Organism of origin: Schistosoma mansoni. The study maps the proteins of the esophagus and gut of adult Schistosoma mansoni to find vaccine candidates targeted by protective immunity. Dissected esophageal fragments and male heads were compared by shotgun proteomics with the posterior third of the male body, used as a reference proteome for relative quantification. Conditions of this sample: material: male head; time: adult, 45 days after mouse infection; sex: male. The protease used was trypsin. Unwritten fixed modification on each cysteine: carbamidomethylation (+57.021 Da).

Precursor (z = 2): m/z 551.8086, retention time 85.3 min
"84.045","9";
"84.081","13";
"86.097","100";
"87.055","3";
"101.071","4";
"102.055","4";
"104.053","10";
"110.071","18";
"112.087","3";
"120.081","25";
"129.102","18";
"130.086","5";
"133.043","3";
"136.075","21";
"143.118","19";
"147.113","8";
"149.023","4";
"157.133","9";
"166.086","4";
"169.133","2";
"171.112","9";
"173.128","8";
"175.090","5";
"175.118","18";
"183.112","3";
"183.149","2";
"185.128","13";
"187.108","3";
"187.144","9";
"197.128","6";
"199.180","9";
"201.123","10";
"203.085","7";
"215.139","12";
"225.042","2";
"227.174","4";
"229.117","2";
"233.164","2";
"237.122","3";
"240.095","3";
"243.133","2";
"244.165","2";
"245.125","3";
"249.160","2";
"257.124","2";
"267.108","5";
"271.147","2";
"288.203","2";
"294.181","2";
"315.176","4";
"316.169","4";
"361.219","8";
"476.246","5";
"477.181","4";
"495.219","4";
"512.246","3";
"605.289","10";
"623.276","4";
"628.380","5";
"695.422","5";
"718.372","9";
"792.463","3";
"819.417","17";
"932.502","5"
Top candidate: GIITIEDVSR
Assignment confidence: 0.99
Mass error: -0.3 ppm | Explained intensity: 41% | Cleavages seen: 7 of 9 | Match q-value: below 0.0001 | Source protein: EF-hand domain-containing protein (A0A5K4F245) | Residues whose order the peaks leave open: G1-I2, V8-S9
Ion assignments:
"84.045","9" <E-H2O immonium>;
"84.081","13" <n/a>;
"86.097","100" <L/I immonium>;
"87.055","3" <n/a>;
"101.071","4" <n/a>;
"102.055","4" <E immonium>;
"104.053","10" <n/a>;
"110.071","18" <n/a>;
"112.087","3" <R-NH3 immonium>;
"120.081","25" <n/a>;
"129.102","18" <n/a>;
"130.086","5" <n/a>;
"133.043","3" <n/a>;
"136.075","21" <n/a>;
"143.118","19" <a2>;
"147.113","8" <n/a>;
"149.023","4" <n/a>;
"157.133","9" <n/a>;
"166.086","4" <n/a>;
"169.133","2" <n/a>;
"171.112","9" <b2>;
"173.128","8" <n/a>;
"175.090","5" <n/a>;
"175.118","18" <y1>;
"183.112","3" <n/a>;
"183.149","2" <n/a>;
"185.128","13" <n/a>;
"187.108","3" <n/a>;
"187.144","9" <n/a>;
"197.128","6" <n/a>;
"199.180","9" <n/a>;
"201.123","10" <n/a>;
"203.085","7" <n/a>;
"215.139","12" <n/a>;
"225.042","2" <n/a>;
"227.174","4" <n/a>;
"229.117","2" <n/a>;
"233.164","2" <n/a>;
"237.122","3" <n/a>;
"240.095","3" <n/a>;
"243.133","2" <n/a>;
"244.165","2" <n/a>;
"245.125","3" <y2-NH3>;
"249.160","2" <n/a>;
"257.124","2" <n/a>;
"267.108","5" <n/a>;
"271.147","2" <n/a>;
"288.203","2" <n/a>;
"294.181","2" <n/a>;
"315.176","4" <n/a>;
"316.169","4" <n/a>;
"361.219","8" <y3>;
"476.246","5" <y4>;
"477.181","4" <n/a>;
"495.219","4" <n/a>;
"512.246","3" <n/a>;
"605.289","10" <y5>;
"623.276","4" <n/a>;
"628.380","5" <n/a>;
"695.422","5" <n/a>;
"718.372","9" <y6>;
"792.463","3" <n/a>;
"819.417","17" <y7>;
"932.502","5" <y8>